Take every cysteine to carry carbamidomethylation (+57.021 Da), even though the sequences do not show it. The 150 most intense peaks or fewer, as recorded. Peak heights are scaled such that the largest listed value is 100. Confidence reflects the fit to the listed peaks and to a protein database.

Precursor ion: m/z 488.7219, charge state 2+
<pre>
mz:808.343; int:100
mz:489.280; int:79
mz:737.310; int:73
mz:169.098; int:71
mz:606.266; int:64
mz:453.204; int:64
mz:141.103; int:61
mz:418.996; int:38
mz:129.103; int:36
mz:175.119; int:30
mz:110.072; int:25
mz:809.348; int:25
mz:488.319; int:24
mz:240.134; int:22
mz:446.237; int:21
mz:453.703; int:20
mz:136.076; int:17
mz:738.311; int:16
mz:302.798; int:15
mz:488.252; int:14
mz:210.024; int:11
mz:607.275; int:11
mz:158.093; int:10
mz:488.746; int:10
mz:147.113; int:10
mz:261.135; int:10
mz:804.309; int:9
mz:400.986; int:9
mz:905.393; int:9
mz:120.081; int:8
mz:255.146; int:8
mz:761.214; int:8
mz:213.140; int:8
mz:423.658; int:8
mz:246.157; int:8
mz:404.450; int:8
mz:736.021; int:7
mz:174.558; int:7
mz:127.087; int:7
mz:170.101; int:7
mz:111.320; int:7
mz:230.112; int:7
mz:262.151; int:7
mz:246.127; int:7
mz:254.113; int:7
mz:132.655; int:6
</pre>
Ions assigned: 175.119 y1+ +R; 446.237 y4+ +SSP; 606.266 y5+ +C; 737.310 y6+ +M; 808.343 y7+ +A; 905.393 y8+ +P; 453.204 y8++; 169.098 b2+ +AP; 240.134 b3+ +A; 158.093 y1-NH3+; 255.146 y2-NH3+; 141.103 a2+; 170.101 b2+ isotope; 453.703 y8++ isotope; 607.275 y5+ isotope; 738.311 y6+ isotope; 809.348 y7+ isotope
Proposed sequence: APAMCSSPR
Confidence: confident
Mods: only the fixed ones
Elemental formula: C38H65N13O13S2
Theoretical neutral mass: 975.4266 Da
Precursor mass error: +2.7 ppm
Cleavages seen: 6 of 8
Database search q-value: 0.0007
Order not fixed by the main ion series: S6-P8

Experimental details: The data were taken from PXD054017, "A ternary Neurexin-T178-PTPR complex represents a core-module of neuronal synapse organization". Species listed for the study: Mus musculus and Rattus norvegicus. Protein digestion was performed with trypsin. Fragmented using HCD.